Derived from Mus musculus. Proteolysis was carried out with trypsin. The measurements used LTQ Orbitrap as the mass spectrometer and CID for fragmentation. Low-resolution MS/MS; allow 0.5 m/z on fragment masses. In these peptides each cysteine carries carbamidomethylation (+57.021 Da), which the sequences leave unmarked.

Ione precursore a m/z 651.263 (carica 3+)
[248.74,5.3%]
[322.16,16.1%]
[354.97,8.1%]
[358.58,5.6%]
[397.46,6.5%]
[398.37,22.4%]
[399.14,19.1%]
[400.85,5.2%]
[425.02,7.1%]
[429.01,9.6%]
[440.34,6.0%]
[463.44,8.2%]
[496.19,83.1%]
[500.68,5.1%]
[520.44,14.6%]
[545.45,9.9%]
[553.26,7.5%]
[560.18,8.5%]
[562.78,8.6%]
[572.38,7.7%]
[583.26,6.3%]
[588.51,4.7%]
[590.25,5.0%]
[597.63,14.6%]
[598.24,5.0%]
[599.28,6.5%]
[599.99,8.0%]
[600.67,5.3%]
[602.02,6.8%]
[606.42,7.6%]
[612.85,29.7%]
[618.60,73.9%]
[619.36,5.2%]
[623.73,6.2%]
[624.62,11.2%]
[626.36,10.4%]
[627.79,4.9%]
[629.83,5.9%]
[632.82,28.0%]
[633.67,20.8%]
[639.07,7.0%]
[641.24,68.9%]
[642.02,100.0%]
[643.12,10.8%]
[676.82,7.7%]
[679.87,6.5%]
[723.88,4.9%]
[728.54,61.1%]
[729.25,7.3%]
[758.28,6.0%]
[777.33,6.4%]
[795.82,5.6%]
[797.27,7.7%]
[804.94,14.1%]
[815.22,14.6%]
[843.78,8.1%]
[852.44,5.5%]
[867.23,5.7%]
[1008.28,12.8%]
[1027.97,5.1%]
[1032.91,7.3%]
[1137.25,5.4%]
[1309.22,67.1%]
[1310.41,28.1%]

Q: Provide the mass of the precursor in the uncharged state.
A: 1950.767 Da. Working: subtract the proton mass 1.00728 from the m/z, then multiply by 3.

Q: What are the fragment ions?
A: y(4)++ 248.74; y(5)++ 322.16; y(4) 496.19; b(10)-H3PO4++ 520.44; b(10)-H2O++ 560.18; b(6) 583.26; b(11)++ 597.63; b(12)-H3PO4++ 606.42; parent-H3PO4+++ 618.60; b(13)-H3PO4++ 679.87; b(14)-H3PO4++ or b(13)++ 728.54; y(6) 758.28; b(14)++ 777.33; y(7)-H2O 797.27; y(14)-H2O++ 804.94; y(7) 815.22; b(9) 1008.28; b(10) 1137.25; b(12) 1309.22; b(12) isotope 1310.41

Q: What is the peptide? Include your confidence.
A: VLLAADS[+79.9663]EEEGDFPS[+79.9663]GR (prob. 99%)